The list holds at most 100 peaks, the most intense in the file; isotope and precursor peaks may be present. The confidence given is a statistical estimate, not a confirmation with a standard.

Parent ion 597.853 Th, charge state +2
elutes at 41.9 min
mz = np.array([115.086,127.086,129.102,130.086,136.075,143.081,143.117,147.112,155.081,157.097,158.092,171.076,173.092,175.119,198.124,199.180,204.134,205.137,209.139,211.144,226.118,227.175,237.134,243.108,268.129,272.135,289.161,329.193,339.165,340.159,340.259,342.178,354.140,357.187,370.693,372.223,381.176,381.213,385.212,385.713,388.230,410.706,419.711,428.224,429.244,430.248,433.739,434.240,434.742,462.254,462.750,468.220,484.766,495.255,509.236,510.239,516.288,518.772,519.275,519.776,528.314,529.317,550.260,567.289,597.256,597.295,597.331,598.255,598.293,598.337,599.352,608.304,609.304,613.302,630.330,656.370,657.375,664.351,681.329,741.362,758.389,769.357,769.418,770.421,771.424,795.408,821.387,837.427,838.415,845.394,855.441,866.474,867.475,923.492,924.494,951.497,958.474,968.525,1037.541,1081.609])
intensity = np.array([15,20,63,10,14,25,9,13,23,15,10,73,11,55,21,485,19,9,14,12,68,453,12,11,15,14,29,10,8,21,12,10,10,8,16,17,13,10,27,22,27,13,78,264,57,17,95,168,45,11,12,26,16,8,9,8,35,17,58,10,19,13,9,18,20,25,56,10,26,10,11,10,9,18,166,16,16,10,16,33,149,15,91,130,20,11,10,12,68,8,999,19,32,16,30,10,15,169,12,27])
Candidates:
1) IIIPQNQVNR 99%
PTMs: none; Elemental formula: C52H91N17O15
Marked peaks: 158.092 y1-NH3, 175.119 y1, 198.124 int PQ-CO, 199.180 a2, 211.144 int IP, 226.118 int PQ, 227.175 b2, 243.108 int QN, 272.135 y2-NH3, 289.161 y2, 340.159 int PQN, 340.259 b3, 342.178 int NQV, 388.230 y3, 419.711 y7-NH3^2, 428.224 y7^2, 468.220 int PQNQ, 484.766 y8^2, 516.288 y4, 567.289 int PQNQV, 613.302 y5-NH3, 630.330 y5, 681.329 int PQNQVN, 741.362 y6-NH3, 758.389 y6, 838.415 y7-NH3, 855.441 y7, 951.497 y8-NH3, 968.525 y8, 1081.609 y9

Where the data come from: This one is from Homo sapiens. The technique used to fragment the peptides was HCD.